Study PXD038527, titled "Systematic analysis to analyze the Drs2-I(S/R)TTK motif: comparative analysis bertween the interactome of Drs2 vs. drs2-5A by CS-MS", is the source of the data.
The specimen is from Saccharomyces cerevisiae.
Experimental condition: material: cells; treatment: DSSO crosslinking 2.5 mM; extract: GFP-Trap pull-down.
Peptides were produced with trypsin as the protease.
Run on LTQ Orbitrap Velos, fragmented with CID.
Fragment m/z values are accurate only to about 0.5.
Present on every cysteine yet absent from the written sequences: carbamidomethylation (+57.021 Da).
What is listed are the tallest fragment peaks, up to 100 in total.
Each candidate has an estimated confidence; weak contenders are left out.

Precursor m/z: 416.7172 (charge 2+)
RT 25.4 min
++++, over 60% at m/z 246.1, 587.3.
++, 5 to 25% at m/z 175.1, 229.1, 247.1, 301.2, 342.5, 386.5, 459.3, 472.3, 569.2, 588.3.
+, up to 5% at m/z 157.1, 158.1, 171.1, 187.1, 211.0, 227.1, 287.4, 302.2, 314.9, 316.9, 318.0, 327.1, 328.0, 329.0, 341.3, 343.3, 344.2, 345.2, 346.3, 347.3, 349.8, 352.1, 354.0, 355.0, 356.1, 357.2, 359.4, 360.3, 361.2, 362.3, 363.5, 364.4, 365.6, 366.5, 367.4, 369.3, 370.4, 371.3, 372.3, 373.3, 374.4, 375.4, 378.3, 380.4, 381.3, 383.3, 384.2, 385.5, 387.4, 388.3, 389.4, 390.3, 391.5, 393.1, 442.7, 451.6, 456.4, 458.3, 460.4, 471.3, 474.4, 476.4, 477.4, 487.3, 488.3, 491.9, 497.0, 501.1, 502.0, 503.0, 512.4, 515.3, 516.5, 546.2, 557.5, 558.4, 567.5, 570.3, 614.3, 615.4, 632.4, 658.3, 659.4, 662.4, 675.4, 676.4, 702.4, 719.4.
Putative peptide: DRVSEAR
Estimated probability: 90%
Runners-up: none
Calculated mass: 831.4199 Da | Explained intensity: 50% | Bond coverage: 4 of 6 | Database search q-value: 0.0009 | From protein: BNI1-related protein 1 (BNR1, P40450) | Location: 23-29 | Protein's organism: Saccharomyces cerevisiae | Order not fixed by the main ion series: D1-V3
Fragment ions:
175.1	y1
246.1	y2
371.3	b3
458.3	b4
587.3	b5
658.3	b6
158.1	y1-NH3
357.2	y3-H2O
343.3	a3
588.3	b5 13C
659.4	b6 13C